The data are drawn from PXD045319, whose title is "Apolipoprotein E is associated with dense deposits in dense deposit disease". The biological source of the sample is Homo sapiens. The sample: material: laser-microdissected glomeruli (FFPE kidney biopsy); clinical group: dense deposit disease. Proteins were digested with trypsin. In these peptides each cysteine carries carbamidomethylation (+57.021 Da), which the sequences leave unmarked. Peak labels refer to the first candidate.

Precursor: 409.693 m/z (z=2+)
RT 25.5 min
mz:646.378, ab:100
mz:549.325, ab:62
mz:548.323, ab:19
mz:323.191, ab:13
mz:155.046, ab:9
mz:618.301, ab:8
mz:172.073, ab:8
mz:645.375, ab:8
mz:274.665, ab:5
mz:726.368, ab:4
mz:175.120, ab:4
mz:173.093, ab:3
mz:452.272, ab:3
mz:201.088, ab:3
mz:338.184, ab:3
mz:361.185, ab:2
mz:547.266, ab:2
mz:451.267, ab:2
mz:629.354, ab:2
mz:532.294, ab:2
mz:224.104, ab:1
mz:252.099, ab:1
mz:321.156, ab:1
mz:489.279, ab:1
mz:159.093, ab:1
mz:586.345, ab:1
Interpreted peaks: {"175.120": "y1 +R", "361.185": "y3 +GE", "547.266": "y4 +W", "618.301": "y5 +A", "201.088": "b2 +AQ[+0.9840]", "173.093": "a2", "159.093": "immonium W"}
Candidate sequences:
1. AQ[+0.9840]AWGER | 75%